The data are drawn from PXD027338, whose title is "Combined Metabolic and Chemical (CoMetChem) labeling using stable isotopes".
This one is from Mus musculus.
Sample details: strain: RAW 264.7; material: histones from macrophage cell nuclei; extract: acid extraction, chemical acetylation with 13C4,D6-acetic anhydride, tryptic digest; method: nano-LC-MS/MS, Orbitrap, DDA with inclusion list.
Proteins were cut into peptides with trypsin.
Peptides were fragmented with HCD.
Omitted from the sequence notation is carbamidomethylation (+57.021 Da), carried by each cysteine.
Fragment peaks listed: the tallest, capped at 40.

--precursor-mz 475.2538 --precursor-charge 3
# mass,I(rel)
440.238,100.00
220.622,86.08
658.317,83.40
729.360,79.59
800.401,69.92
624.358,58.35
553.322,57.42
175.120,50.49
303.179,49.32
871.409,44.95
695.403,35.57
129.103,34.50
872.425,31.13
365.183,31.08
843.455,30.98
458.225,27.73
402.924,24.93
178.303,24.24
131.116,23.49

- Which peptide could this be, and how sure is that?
  TRAEAEAAAIHGAR
Confidence in the match: high

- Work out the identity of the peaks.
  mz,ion
175.12,y1
303.18,y3
440.24,y4
220.62,y4++
553.32,y5
624.36,y6
695.40,y7
658.32,b6
729.36,b7
365.18,b7++
800.40,b8

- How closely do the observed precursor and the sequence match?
  Referenced to the computed m/z of 475.2515, the error is +4.8 ppm.

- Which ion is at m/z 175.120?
  You are looking at y1 at m/z 175.120, which corresponds to the last residue (R), charge 1+.

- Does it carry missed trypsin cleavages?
  Yes; the enzyme missed 1, after R2.

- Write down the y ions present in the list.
  y1, y3, y4, y5, y6 and y7.